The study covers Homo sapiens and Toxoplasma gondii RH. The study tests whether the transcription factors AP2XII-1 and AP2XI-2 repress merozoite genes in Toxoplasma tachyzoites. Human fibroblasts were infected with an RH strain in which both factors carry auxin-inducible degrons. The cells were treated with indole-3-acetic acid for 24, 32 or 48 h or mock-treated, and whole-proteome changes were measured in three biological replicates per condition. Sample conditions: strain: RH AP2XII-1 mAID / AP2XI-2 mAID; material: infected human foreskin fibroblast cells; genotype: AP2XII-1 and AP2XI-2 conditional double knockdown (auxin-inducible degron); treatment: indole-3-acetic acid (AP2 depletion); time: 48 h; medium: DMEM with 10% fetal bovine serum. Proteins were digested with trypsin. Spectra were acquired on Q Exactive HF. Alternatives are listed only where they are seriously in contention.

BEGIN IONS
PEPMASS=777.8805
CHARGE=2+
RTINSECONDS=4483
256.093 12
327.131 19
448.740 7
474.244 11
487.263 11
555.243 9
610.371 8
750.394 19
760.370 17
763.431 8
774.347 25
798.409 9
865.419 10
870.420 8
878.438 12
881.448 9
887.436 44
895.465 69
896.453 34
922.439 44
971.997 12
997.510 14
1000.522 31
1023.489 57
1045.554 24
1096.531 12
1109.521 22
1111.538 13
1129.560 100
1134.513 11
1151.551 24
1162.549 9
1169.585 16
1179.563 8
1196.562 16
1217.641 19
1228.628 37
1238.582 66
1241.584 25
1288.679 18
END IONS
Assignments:
| m/z | ion |
|---|---|
| 474.244 | y4 |
| 774.347 | y7 |
| 887.436 | y8 |
| 1000.522 | y9 |
| 1129.560 | y10 |
| 1228.628 | y11 |
| 256.093 | b2 |
| 327.131 | b3 |
| 555.243 | b5 |
Candidates, best first:
* [+26.0157]-NDAVEIIANDQGNR	strong
Calculated mass: 1553.7434 Da | Precursor mass error: +2.0 ppm | Organism: Toxoplasma gondii | Neutral mass: 1553.746 Da | Residues the ladder does not order: N1-D2, A8-D10, Q11-R14